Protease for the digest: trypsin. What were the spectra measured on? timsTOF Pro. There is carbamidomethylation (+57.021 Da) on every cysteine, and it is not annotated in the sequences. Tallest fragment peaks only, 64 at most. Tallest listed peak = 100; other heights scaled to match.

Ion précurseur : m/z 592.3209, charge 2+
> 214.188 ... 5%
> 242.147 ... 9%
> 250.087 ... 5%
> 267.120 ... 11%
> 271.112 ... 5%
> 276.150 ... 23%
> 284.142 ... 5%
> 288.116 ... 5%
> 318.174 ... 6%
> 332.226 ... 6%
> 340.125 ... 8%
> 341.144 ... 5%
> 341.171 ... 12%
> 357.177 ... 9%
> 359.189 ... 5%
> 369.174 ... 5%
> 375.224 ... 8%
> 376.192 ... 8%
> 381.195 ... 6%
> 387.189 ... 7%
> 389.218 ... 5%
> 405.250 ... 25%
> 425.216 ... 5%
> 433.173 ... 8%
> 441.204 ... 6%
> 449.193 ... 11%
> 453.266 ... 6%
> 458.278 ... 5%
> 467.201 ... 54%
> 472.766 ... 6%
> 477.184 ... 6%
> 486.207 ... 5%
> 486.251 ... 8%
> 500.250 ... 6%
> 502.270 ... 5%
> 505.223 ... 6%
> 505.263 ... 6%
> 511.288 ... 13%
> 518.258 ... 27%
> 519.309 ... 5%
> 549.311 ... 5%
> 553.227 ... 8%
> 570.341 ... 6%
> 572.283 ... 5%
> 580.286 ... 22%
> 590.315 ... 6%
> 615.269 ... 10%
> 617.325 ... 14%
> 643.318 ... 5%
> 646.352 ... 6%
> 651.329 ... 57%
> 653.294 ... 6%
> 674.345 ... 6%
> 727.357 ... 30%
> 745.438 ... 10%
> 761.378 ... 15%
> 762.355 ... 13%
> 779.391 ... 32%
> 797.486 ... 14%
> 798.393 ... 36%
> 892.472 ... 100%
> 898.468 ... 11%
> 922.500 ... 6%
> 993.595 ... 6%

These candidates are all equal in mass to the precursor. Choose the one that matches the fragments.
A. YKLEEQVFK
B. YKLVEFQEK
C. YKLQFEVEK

C

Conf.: 99%
Labelled peaks: y2 276.150, y3 375.224, y5 651.329, y6 779.391, y7 892.472, b3 405.250, y4-H2O 486.251, y6-H2O 761.378, y6-NH3 762.355, y6-H2O++ 381.195, y8-NH3++ 502.270, LQF internal 389.218, FEVE internal 505.223, LQFE internal 518.258